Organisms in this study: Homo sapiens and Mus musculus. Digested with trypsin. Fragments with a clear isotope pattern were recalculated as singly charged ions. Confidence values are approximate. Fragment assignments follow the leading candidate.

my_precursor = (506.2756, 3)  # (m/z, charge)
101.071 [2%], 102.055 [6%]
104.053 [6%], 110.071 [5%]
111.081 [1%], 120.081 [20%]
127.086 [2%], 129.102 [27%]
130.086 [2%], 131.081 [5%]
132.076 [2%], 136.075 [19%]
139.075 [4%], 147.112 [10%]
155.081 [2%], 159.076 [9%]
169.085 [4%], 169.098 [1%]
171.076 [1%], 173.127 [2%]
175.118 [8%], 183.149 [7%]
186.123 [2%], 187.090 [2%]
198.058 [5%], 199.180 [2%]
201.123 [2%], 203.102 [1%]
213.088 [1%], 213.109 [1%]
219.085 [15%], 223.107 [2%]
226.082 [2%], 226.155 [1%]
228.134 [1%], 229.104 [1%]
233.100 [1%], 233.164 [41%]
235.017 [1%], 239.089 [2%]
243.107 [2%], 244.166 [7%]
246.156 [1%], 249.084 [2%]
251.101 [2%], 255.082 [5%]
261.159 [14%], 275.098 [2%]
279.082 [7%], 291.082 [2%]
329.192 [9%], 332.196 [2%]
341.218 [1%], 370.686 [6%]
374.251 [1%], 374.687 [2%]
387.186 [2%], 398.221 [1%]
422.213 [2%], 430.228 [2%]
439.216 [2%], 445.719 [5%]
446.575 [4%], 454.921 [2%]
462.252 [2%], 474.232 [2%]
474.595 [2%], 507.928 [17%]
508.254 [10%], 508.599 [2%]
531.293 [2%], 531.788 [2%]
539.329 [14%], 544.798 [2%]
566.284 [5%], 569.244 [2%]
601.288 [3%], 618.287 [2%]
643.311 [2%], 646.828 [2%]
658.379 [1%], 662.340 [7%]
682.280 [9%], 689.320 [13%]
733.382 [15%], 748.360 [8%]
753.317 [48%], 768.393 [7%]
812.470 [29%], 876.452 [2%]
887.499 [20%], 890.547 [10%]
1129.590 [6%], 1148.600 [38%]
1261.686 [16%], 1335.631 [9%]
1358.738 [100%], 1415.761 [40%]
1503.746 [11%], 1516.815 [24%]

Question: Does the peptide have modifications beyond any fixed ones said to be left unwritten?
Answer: Negative.

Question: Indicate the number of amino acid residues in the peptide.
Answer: 15 residues long.

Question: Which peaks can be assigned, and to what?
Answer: 1358.74: y13+; 1415.76: y14+; 1148.60: y11+; 129.10: y1-H2O+; 1516.82: parent+; 120.08: immonium F; 1261.69: y12+; 147.11: y1+; 159.08: b2+; 748.36: y7+; 102.06: immonium E; 131.08: a2+; 601.29: y6+; 531.29: y10++; 130.09: y1-NH3+; 430.23: y4+; 374.69: y7++; 876.45: y8+; 228.13: a3+

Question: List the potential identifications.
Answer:
#1 TGPLSGKKFGNPGEK - 0.99

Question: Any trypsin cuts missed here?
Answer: The chain stayed uncut after K7 and K8, which makes 2.

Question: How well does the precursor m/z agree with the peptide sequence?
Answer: The calculated m/z is 506.2755, so the error is +0.3 ppm.